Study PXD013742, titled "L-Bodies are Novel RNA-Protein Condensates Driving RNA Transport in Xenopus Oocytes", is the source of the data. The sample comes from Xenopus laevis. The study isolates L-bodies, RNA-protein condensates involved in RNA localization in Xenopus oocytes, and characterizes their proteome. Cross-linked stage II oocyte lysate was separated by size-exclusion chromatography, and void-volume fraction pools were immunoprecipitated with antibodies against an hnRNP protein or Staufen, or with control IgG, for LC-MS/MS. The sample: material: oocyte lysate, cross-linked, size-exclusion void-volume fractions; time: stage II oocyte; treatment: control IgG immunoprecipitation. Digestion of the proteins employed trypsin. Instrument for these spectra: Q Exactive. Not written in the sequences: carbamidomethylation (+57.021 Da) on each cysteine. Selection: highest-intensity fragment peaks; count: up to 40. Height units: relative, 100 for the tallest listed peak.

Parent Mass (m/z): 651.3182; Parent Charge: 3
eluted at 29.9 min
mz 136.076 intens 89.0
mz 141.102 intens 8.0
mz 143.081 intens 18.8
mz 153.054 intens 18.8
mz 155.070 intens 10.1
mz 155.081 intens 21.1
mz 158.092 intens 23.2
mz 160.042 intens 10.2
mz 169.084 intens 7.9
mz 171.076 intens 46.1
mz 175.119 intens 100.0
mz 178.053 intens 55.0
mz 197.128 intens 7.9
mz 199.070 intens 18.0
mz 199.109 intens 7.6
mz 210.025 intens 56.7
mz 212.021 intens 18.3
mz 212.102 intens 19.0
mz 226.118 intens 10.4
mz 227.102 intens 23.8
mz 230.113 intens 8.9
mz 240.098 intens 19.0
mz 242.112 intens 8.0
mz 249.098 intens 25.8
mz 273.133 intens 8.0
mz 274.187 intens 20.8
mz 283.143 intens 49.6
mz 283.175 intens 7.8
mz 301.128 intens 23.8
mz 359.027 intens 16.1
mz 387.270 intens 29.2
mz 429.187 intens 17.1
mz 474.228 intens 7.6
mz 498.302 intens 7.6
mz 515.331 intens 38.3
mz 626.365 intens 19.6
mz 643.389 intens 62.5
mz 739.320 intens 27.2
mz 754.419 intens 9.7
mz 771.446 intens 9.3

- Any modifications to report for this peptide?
  No reportable modification.

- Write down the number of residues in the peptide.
  Residue count: 15.

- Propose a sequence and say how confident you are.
  FYQHYPEDTQQQIVR
Match confidence: 0.99
Other contenders: n/a

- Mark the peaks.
  immonium Y = 136.08, y1-NH3 = 158.09, y1 = 175.12, internal PE-CO = 199.11, internal TQ-H2O = 212.10, internal PE = 227.10, internal TQ = 230.11, internal HY-CO = 273.13, y2 = 274.19, a2 = 283.14, internal HY = 301.13, y3 = 387.27, internal YQH = 429.19, y4-NH3 = 498.30, y4 = 515.33, y5-NH3 = 626.37, y5 = 643.39, b5 = 739.32, y6-NH3 = 754.42, y6 = 771.45

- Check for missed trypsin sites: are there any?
  Count: 0.

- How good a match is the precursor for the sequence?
  The m/z should be 651.3148 in theory, so the error is +5.3 ppm.

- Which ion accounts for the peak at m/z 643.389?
  The signal at m/z 643.389 corresponds to y5, namely the last 5 residues (QQIVR), charge 1+.

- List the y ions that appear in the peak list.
  y1, y2, y3, y4, y5 and y6.